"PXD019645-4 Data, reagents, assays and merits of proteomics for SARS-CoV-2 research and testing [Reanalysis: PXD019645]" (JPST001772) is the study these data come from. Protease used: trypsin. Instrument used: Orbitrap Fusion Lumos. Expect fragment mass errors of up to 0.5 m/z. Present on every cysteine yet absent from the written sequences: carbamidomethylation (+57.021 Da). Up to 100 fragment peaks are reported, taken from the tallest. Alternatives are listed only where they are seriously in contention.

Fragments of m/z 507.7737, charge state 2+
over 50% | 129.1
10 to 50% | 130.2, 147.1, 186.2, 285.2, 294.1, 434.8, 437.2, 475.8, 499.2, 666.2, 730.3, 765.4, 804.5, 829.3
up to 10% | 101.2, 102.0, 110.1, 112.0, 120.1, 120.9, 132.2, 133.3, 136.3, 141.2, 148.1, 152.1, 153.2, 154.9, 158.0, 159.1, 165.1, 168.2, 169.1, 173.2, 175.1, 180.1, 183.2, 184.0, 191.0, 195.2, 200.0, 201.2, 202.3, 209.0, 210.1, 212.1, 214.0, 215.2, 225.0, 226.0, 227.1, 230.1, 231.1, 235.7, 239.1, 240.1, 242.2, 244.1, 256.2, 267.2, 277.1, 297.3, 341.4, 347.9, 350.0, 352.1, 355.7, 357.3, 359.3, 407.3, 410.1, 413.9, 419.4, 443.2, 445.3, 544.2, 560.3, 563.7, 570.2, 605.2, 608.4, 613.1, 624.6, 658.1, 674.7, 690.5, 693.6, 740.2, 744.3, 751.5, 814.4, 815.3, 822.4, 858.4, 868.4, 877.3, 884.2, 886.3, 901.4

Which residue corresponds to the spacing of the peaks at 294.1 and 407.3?
With a residue mass of 113.1, leucine or isoleucine (L/I) matches the gap of 113.2.

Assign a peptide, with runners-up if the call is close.
KAATVHLM[Oxidation]Q
Confidence: 0.99

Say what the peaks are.
H immonium = 110.1, y1-H2O = 129.1, y1 = 147.1, b2-NH3 = 183.2, b2 = 200.0, y2 = 294.1, y3 = 407.3, b8++ or y8-H2O++ = 434.8, y4 = 544.2, b6 = 608.4, y6 = 744.3, y7 = 815.3, y8 = 886.3